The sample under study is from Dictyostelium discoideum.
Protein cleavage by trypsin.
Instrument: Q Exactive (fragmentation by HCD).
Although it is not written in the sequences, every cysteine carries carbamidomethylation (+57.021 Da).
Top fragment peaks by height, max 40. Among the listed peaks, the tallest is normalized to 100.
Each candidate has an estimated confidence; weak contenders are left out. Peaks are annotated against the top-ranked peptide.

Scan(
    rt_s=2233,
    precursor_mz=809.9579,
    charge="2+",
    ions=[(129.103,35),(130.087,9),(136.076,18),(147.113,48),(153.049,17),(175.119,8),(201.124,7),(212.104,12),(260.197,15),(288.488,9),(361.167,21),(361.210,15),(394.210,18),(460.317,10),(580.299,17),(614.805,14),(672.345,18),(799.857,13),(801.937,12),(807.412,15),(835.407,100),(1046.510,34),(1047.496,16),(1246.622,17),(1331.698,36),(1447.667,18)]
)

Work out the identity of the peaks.
147.11 y(1) +K | 260.20 y(2) +I | 460.32 y(4) +SL | 672.35 b(6) | 835.41 b(7) +Y | 1046.51 b(9) +PN | 580.30 b(10)^2 +I | 1246.62 b(11) +S | 129.10 y(1)-H2O | 130.09 y(1)-NH3 | 614.81 b(11)-H2O^2 | 807.41 a(7) | 201.12 internal IS | 212.10 internal PN | 136.08 Imm-Y

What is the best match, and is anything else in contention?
{"RSQATQYPNISLIK": "99%"}

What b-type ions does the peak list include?
b6, b7, b9, b10 and b11.

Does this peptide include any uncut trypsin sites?
1: after R1.

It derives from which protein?
Large ribosomal subunit protein eL33 (rpl35a, Q55BN7), residues 15 to 28.